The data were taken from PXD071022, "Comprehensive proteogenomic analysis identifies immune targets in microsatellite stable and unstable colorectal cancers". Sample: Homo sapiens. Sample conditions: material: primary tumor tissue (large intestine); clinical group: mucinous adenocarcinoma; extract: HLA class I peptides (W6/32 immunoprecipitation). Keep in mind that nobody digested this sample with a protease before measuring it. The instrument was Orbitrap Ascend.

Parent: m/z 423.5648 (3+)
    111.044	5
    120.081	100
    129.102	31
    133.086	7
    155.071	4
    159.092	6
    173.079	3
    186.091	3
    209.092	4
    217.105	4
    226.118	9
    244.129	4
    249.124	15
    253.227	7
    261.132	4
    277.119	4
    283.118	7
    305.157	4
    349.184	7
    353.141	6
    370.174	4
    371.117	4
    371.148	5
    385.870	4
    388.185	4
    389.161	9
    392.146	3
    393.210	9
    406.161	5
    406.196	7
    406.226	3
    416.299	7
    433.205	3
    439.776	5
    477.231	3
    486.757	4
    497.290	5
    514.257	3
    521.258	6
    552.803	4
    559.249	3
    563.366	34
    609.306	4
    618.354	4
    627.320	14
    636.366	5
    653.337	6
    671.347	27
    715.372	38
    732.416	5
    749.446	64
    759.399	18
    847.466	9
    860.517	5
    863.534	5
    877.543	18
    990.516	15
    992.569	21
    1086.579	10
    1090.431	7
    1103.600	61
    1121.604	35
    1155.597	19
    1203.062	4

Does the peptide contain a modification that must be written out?
None to report.

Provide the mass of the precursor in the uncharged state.
1267.673 Da = 3 × (m/z − 1.00728).

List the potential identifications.
  FEDKWFRKI, firm, 99%

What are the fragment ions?
imm(F) at 120.081 | imm(W) at 159.092 | DK internal at 244.129 | a2 at 249.124 | b2 at 277.119 | b3 at 392.146 | y3 at 416.299 | EDKW internal at 559.249 | y4 at 563.366 | KWFR internal at 618.354 | y5-NH3 at 732.416 | y5 at 749.446 | y6-NH3 at 860.517 | y6 at 877.543 | y7 at 992.569 | y8-H2O at 1103.600 | y8 at 1121.604